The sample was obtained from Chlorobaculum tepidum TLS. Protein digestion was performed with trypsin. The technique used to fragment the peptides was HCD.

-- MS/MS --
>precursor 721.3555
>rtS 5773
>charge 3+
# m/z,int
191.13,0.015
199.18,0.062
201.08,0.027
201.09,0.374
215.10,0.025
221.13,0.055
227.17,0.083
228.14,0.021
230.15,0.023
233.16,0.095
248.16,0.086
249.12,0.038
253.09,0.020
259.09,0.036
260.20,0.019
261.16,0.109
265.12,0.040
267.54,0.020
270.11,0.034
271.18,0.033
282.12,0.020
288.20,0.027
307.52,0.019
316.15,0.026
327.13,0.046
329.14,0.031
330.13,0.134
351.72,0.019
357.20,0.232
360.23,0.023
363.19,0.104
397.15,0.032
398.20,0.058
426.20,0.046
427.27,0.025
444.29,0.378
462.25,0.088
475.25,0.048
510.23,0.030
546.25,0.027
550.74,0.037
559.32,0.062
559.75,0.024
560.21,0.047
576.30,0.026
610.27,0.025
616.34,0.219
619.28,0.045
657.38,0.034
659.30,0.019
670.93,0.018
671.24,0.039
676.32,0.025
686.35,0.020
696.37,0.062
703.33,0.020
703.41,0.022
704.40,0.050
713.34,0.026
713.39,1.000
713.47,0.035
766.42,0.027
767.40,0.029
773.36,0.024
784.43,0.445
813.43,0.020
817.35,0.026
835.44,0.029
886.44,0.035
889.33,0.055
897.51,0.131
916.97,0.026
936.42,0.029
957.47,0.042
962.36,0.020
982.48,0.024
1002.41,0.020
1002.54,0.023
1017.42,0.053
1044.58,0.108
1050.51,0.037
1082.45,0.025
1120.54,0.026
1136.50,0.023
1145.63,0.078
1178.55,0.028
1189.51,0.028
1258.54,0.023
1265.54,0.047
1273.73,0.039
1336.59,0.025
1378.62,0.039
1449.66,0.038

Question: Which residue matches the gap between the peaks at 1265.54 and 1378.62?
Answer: A residue mass of 113.08, that of leucine or isoleucine (L/I), matches the observed gap of 113.08.

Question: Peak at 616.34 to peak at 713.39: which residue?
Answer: The interval measures 97.05 and matches proline (P), residue mass 97.05.

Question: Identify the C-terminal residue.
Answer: Arginine (R)

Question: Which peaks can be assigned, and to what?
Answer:
m/z 288.20: y2
m/z 444.29: y4
m/z 559.32: y5
m/z 616.34: y6
m/z 713.39: y7
m/z 357.20: y7^2+
m/z 784.43: y8
m/z 897.51: y9
m/z 1044.58: y10
m/z 1145.63: y11
m/z 1273.73: y12
m/z 835.44: y16^2+
m/z 916.97: y17^2+
m/z 201.09: b2
m/z 330.13: b3
m/z 889.33: b8
m/z 1017.42: b9
m/z 559.75: b10^2+
m/z 1265.54: b11
m/z 1378.62: b12
m/z 1449.66: b13
m/z 271.18: y2-NH3
m/z 427.27: y4-NH3
m/z 696.37: y7-NH3
m/z 766.42: y8-H2O
m/z 767.40: y8-NH3
m/z 550.74: b10-H2O^2+
m/z 221.13: TF-CO internal
m/z 230.15: KT internal
m/z 233.16: FI-CO internal
m/z 249.12: TF internal
m/z 253.09: HD internal
m/z 259.09: EE internal
m/z 261.16: FI internal
m/z 270.11: PGD internal
m/z 282.12: GSH internal
m/z 327.13: PGDG internal
m/z 329.14: GDGV internal
m/z 397.15: GSHD internal
m/z 426.20: PGDGV internal

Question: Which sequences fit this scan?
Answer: AEEYGSHDKTFIAPGDGVIR 99%

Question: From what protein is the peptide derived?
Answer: Isocitrate dehydrogenase [NADP] (icd, Q8KFH5), residues 418 to 437.

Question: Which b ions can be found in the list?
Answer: b2, b3, b8, b9, b10, b11, b12 and b13.